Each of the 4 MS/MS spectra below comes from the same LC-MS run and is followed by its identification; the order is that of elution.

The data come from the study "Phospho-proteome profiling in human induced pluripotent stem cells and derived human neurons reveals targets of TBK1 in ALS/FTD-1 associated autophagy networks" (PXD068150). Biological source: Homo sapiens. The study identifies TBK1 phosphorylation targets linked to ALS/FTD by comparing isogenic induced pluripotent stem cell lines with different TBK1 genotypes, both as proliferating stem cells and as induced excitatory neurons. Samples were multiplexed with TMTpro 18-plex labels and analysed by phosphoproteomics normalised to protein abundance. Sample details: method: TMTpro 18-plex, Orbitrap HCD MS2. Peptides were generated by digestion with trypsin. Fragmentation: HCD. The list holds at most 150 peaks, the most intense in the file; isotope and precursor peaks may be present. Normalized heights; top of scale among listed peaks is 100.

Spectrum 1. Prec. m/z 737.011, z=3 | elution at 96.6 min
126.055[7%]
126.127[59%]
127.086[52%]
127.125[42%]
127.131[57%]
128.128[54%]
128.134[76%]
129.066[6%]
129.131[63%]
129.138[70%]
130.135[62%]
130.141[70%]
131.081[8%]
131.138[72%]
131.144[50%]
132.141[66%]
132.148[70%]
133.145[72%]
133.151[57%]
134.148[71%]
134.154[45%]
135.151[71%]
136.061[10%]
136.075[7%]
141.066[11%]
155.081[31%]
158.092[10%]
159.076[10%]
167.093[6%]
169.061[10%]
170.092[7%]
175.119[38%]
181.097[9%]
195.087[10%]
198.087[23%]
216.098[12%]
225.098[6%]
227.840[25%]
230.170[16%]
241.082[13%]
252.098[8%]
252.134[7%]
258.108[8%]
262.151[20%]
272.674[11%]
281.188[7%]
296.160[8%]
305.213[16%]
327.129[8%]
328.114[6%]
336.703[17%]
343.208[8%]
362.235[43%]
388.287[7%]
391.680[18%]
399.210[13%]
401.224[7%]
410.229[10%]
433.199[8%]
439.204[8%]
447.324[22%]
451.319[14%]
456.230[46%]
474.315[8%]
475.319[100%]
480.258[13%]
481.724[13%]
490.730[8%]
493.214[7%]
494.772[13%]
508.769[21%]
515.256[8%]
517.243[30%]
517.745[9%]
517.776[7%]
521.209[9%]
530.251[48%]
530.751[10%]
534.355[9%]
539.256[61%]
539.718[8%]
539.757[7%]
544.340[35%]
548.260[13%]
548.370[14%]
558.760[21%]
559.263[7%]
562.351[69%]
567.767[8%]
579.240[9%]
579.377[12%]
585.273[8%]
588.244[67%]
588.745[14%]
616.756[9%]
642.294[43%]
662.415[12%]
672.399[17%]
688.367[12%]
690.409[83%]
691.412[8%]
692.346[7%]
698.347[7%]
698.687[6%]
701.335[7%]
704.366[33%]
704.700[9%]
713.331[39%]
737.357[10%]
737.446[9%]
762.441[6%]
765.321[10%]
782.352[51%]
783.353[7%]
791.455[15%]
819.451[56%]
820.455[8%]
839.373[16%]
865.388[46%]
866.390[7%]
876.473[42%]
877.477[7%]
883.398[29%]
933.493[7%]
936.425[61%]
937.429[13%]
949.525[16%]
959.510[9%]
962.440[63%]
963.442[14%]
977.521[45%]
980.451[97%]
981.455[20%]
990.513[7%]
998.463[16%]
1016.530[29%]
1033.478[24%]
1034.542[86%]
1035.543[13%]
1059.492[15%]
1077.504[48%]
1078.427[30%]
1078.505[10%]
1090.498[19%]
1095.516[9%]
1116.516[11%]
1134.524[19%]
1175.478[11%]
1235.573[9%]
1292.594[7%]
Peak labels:
175.119: y1
262.151: y2
399.210: y3
456.230: y4
585.273: y5
642.294: y6
713.331: y7
1078.427: y10
539.718: y10++
1175.478: y11
588.244: y11++
616.756: y12++
362.235: b1
475.319: b2
562.351: b3
690.409: b4
819.451: b5
876.473: b6
977.521: b7
1034.542: b8
158.092: y1-NH3
439.204: y4-NH3
782.352: y8-H3PO4
391.680: y8-H3PO4++
883.398: y9-H3PO4
980.451: y10-H3PO4
490.730: y10-H3PO4++
1077.504: y11-H3PO4
539.256: y11-H3PO4++
579.240: y11-H2O++
1134.524: y12-H3PO4
567.767: y12-H3PO4++
1235.573: y13-H3PO4
1292.594: y14-H3PO4
544.340: b3-H2O
672.399: b4-H2O
959.510: b7-H2O
1016.530: b8-H2O
447.324: a2
534.355: a3
662.415: a4
791.455: a5
949.525: a7
127.086: internal GP-CO
129.066: internal AG
131.081: internal GT-CO
141.066: internal GT-H2O
155.081: internal GP
159.076: internal GT
167.093: internal GH-CO
195.087: internal GH
198.087: internal SQ-H2O
216.098: internal SQ
225.098: internal HS
252.134: internal GPP
258.108: internal QE
296.160: internal PPT
305.213: whole tag
126.127: tag reporter
127.125: tag reporter
127.131: tag reporter
128.128: tag reporter
128.134: tag reporter
129.131: tag reporter
129.138: tag reporter
130.135: tag reporter
130.141: tag reporter
131.138: tag reporter
131.144: tag reporter
132.141: tag reporter
132.148: tag reporter
133.145: tag reporter
133.151: tag reporter
134.148: tag reporter
134.154: tag reporter
135.151: tag reporter
539.757: y11-H3PO4++ M+1
588.745: y11++ M+1
691.412: b4 M+1
783.353: y8-H3PO4 M+1
820.455: b5 M+1
877.477: b6 M+1
981.455: y10-H3PO4 M+1
1035.543: b8 M+1
1078.505: y11-H3PO4 M+1
Proposed sequence: [TMTpro]-GLSQEGTGPPTS[Phospho]AGEGHSR
Chance of being right: 0.99
PTMs: a TMTpro tag on the N-terminus and phosphorylation on S12; Formula: C81[13C]7H143N26[15N]2O36P; Share of listed intensity explained: 75%; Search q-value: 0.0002; From protein: E3 ubiquitin-protein ligase RNF213 (RNF213, Q63HN8); Species: Homo sapiens

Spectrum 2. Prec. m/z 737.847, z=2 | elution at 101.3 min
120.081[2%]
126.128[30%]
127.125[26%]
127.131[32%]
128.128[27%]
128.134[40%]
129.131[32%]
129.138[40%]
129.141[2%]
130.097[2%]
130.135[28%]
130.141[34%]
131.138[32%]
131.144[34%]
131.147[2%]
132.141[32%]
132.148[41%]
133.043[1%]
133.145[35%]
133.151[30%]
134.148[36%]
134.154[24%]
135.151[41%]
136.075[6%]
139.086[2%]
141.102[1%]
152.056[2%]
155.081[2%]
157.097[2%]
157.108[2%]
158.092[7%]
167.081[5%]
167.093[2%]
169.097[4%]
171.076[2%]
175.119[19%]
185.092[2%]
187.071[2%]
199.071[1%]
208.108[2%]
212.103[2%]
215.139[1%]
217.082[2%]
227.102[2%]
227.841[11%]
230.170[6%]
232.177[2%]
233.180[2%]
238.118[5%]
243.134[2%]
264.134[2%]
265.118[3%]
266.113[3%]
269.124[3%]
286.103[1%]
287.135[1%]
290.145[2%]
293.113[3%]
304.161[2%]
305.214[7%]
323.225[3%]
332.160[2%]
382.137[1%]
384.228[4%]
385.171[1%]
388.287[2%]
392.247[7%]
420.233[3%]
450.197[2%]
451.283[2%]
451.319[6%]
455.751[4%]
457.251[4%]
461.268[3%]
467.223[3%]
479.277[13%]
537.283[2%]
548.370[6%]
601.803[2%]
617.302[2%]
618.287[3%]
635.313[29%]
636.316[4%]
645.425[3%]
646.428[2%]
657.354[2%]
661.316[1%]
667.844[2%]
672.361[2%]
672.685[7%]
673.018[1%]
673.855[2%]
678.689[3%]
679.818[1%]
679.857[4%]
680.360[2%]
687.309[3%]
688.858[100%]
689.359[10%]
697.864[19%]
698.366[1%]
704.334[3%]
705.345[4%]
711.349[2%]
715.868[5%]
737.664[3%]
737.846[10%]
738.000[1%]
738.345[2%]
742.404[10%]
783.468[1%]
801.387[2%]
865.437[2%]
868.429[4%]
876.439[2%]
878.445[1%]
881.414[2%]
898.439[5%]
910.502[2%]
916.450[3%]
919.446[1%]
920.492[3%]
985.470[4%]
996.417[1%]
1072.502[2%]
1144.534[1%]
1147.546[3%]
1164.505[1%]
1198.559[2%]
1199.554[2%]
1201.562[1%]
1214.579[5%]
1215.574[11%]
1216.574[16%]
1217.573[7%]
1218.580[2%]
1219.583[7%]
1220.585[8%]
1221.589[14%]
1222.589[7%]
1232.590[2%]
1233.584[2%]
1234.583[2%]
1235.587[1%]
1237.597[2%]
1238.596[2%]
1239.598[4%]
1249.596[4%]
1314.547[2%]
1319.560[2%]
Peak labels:
175.119: y1
304.161: y2
467.223: y3
635.313: y5
996.417: y8
392.247: b1
479.277: b2
157.108: y1-H2O
158.092: y1-NH3
287.135: y2-NH3
450.197: y3-NH3
617.302: y5-H2O
618.287: y5-NH3
704.334: y6-H3PO4
801.387: y7-H3PO4
898.439: y8-H3PO4
985.470: y9-H3PO4
461.268: b2-H2O
742.404: b5-H3PO4
451.283: a2
688.858: precursor-H3PO4++
737.846: precursor++
141.102: internal PA-CO
157.097: internal SP-CO
167.081: internal SP-H2O
169.097: internal PA
185.092: internal SP
265.118: internal YE-CO
293.113: internal YE
332.160: internal PAY
136.075: imm. Y
305.214: whole tag
126.128: tag reporter
127.125: tag reporter
127.131: tag reporter
128.128: tag reporter
128.134: tag reporter
129.131: tag reporter
129.138: tag reporter
129.141: tag reporter
130.135: tag reporter
130.141: tag reporter
131.138: tag reporter
131.144: tag reporter
131.147: tag reporter
132.141: tag reporter
132.148: tag reporter
133.145: tag reporter
133.151: tag reporter
134.148: tag reporter
134.154: tag reporter
135.151: tag reporter
636.316: y5 M+1
689.359: precursor-H3PO4++ M+1
738.345: precursor++ M+1
Proposed sequence: [TMTpro]-SSPPS[Phospho]PAYER
Chance of being right: 0.99
PTMs: a TMTpro tag on the N-terminus and phosphorylation on S5; Formula: C55[13C]7H97N14[15N]2O23P; Share of listed intensity explained: 74%; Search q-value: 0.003; From protein: RBBP8 N-terminal-like protein (RBBP8NL, Q8NC74); Species: Homo sapiens

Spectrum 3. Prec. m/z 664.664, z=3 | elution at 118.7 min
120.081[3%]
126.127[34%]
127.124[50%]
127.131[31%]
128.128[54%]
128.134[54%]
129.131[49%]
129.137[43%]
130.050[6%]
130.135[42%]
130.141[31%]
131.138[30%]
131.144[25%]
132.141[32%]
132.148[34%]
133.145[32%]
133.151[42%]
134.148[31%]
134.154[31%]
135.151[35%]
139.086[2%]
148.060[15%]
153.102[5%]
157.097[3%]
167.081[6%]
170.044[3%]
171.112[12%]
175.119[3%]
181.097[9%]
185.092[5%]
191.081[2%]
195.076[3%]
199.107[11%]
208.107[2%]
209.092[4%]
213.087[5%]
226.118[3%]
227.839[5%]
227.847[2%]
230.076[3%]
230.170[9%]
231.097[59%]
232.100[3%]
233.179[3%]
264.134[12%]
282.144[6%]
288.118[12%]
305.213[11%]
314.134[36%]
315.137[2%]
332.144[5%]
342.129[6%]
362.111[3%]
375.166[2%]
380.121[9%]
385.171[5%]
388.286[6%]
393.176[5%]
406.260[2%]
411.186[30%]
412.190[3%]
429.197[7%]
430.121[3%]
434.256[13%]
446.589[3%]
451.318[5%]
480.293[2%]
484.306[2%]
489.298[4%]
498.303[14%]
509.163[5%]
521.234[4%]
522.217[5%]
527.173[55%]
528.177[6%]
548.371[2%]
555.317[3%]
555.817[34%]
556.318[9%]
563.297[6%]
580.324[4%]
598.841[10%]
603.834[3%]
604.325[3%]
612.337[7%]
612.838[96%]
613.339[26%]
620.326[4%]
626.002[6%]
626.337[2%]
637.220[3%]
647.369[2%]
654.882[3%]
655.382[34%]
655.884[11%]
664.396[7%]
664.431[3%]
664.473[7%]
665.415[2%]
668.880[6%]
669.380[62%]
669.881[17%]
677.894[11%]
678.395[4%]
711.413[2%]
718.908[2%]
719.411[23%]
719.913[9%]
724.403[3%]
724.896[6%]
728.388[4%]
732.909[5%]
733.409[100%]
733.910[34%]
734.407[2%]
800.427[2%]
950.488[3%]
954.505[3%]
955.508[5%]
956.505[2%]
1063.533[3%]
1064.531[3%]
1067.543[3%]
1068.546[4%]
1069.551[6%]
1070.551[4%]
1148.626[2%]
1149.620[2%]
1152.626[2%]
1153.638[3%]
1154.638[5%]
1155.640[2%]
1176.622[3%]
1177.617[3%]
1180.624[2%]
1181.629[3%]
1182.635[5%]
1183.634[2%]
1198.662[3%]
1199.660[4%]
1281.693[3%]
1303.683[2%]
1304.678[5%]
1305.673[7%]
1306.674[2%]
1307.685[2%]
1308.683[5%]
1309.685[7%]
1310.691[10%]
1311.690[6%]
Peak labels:
148.060: y1
430.121: y3
527.173: y4
434.256: b1
563.297: b2
498.303: b3++
555.817: b4++
612.838: b5++
669.380: b6++
733.409: b7++
130.050: y1-H2O
231.097: y2-H3PO4
332.144: y3-H3PO4
429.197: y4-H3PO4
509.163: y4-H2O
637.220: y5-H2O
489.298: b3-H2O++
603.834: b5-H2O++
604.325: b5-NH3++
724.403: b7-H2O++
724.896: b7-NH3++
406.260: a1
171.112: internal PT-CO
181.097: internal PT-H2O
199.107: internal PT
226.118: internal QP
230.076: internal DN
362.111: internal PTT[Phospho]-H2O
380.121: internal PTT[Phospho]
305.213: whole tag
126.127: tag reporter
127.124: tag reporter
127.131: tag reporter
128.128: tag reporter
128.134: tag reporter
129.131: tag reporter
129.137: tag reporter
130.135: tag reporter
130.141: tag reporter
131.138: tag reporter
131.144: tag reporter
132.141: tag reporter
132.148: tag reporter
133.145: tag reporter
133.151: tag reporter
134.148: tag reporter
134.154: tag reporter
135.151: tag reporter
232.100: y2-H3PO4 M+1
528.177: y4 M+1
556.318: b4++ M+1
613.339: b5++ M+1
669.881: b6++ M+1
733.910: b7++ M+1
734.407: b7++ M+2
Proposed sequence: [TMTpro]-EEK[TMTpro]DNIQPTT[Phospho]E
Chance of being right: 0.98
PTMs: a TMTpro tag on the N-terminus, a TMTpro tag on K3 and phosphorylation on T10; Formula: C69[13C]14H137N16[15N]4O33P; Share of listed intensity explained: 72%; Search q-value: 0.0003; From protein: Thyroid hormone receptor-associated protein 3 (THRAP3, Q9Y2W1); Species: Homo sapiens

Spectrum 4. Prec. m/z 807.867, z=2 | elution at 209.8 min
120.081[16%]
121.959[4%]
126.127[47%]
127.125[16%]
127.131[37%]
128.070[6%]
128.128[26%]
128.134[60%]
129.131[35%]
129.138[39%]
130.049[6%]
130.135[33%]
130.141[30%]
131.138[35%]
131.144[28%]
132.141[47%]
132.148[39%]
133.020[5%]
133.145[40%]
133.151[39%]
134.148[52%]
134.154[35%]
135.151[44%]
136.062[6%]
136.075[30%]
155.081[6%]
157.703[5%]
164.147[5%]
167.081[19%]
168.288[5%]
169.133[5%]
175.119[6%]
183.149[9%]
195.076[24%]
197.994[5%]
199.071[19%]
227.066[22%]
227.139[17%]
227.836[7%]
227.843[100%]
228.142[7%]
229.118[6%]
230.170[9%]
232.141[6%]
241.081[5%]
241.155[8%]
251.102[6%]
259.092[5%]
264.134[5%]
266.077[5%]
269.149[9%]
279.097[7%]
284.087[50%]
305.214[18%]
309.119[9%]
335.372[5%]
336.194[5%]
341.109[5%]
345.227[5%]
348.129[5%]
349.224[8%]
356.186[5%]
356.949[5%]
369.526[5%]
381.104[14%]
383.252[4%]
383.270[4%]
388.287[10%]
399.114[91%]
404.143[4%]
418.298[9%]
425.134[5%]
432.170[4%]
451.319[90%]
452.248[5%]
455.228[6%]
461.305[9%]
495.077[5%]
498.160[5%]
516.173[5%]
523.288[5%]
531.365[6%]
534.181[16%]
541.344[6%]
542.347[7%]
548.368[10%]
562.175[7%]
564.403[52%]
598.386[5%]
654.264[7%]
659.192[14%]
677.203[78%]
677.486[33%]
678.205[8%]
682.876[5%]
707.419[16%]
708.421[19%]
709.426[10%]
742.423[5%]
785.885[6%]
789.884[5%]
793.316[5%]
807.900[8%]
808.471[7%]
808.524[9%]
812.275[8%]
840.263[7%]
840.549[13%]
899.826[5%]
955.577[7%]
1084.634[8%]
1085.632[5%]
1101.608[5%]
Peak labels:
451.319: y1
564.403: y2
677.486: y3
840.549: y4
955.577: y5
1101.608: y6-NH3
227.066: b2-H3PO4
284.087: b3-H3PO4
399.114: b4-H3PO4
562.175: b5-H3PO4
677.203: b6-H3PO4
840.263: b7-H3PO4
251.102: internal DY-CO
279.097: internal DY
136.075: imm. Y
305.214: whole tag
126.127: tag reporter
127.125: tag reporter
127.131: tag reporter
128.128: tag reporter
128.134: tag reporter
129.131: tag reporter
129.138: tag reporter
130.135: tag reporter
130.141: tag reporter
131.138: tag reporter
131.144: tag reporter
132.141: tag reporter
132.148: tag reporter
133.145: tag reporter
133.151: tag reporter
134.148: tag reporter
134.154: tag reporter
135.151: tag reporter
678.205: b6-H3PO4 M+1
Proposed sequence: [Acetyl]-S[Phospho]DGDYDYLIK[TMTpro]
Chance of being right: 0.99
PTMs: acetylation on the N-terminus, phosphorylation on S1 and a TMTpro tag on K10; Formula: C63[13C]7H105N12[15N]2O27P; Share of listed intensity explained: 64%; From protein: Ras-related protein Rab-27A (RAB27A, P51159); Species: Homo sapiens